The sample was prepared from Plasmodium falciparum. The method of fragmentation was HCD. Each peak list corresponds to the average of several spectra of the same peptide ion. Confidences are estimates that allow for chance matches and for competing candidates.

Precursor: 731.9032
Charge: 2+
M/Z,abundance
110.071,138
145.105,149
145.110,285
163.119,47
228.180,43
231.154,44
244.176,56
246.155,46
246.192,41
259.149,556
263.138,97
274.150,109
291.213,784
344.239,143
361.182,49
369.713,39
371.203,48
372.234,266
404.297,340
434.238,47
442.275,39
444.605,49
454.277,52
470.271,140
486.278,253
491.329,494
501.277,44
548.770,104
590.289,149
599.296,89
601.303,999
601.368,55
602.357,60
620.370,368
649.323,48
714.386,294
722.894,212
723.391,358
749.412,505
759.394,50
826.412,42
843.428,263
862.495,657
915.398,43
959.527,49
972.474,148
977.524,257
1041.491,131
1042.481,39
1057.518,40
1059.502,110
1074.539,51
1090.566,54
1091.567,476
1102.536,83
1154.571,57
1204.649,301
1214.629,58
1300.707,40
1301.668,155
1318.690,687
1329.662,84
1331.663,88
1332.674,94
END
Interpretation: [+144.1021]-NINDIEESIK[+144.1021]
How sure: 99%
Chemical formula: C57[13C]6H107N15[15N]2O22
Cleavages seen: 9 of 9
Fragment assignments: 291.213 y1, 404.297 y2, 491.329 y3, 620.370 y4, 749.412 y5, 862.495 y6, 977.524 y7, 1091.567 y8, 1204.649 y9, 259.149 b1, 372.234 b2, 486.278 b3, 601.303 b4, 714.386 b5, 843.428 b6, 972.474 b7, 1059.502 b8, 602.357 y4-H2O, 1074.539 y8-NH3, 1041.491 b8-H2O, 1042.481 b8-NH3, 1154.571 b9-H2O, 231.154 a1, 344.239 a2, 722.894 precursor-H2O++, 723.391 precursor-NH3++, 145.110 whole tag